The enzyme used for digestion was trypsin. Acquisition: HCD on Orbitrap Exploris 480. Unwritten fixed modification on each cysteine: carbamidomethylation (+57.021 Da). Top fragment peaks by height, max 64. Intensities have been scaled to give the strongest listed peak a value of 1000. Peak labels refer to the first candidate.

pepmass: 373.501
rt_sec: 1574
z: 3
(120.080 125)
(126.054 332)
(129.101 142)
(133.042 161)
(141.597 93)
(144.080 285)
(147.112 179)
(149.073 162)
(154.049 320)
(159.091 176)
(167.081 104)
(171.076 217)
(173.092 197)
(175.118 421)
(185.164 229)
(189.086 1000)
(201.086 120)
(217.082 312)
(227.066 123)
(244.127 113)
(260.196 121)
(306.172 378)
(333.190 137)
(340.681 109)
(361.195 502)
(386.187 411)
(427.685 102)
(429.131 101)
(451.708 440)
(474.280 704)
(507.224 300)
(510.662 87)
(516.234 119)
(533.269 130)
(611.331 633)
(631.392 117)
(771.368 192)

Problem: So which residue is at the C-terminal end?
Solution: Arginine, symbol R.

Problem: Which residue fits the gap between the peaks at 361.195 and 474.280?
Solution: It works out to 113.085, which fits leucine or isoleucine (L/I) (residue mass 113.084).

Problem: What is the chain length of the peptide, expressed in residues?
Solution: Its length is 8 residues.

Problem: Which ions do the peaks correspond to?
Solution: C(cam) immonium = 133.042, W immonium = 159.091, y1 = 175.118, a2 = 189.086, b2 = 217.082, y4++ = 306.172, y2 = 361.195, y5++ = 386.187, y6++ = 451.708, y3 = 474.280, y7-H2O++ = 507.224, y7++ = 516.234, y4 = 611.331, y5 = 771.368

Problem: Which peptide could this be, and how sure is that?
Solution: SEMCHLWR (99%)

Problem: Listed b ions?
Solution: b2.

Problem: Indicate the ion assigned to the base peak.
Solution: m/z: 189.086 | Ion: a2 | Description: the first 2 residues (SE), charge 1+, minus CO

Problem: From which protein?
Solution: tRNA (32-2'-O)-methyltransferase regulator THADA (CELE_Y92H12A.5, W6RTG0), residues 1101 to 1108.